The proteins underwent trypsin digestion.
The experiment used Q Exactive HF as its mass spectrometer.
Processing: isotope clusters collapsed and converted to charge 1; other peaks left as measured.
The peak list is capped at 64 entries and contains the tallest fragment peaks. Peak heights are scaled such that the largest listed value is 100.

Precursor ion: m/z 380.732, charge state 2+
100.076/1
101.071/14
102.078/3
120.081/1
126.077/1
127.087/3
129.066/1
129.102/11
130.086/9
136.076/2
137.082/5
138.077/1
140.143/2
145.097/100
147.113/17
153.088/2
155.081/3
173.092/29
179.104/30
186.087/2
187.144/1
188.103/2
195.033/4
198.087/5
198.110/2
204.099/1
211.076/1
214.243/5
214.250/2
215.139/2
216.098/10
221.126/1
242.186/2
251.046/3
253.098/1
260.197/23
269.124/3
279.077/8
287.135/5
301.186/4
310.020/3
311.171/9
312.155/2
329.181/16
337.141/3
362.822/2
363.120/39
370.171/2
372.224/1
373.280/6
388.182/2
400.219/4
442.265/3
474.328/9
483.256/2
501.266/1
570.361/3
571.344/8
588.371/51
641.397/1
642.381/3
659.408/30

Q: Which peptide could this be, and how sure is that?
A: TANTIIK (high)

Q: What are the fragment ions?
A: 145.097 = a2, 588.371 = y5, 659.408 = y6, 173.092 = b2, 260.197 = y2, 147.113 = y1, 329.181 = NTI internal, 129.102 = y1-18, 216.098 = NT internal, 474.328 = y4, 311.171 = NTI-18 internal, 130.086 = y1-17, 571.344 = y5-17, 373.280 = y3, 287.135 = b3, 198.087 = NT-18 internal, 400.219 = ANTI internal, 269.124 = b3-18, 155.081 = b2-18, 442.265 = NTII internal, 642.381 = y6-17, 570.361 = y5-18, 215.139 = TI internal, 242.186 = y2-18, 370.171 = b4-18, 388.182 = b4, 483.256 = b5-18, 188.103 = NT-28 internal, 186.087 = AN internal, 501.266 = b5, 187.144 = TI-28 internal, 641.397 = y6-18

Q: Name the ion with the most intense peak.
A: Peak at m/z 145.097, assigned a2: the first 2 residues (TA), charge 1+, minus CO.

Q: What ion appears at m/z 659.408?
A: It is y6 at m/z 659.408: the last 6 residues (ANTIIK), charge 1+.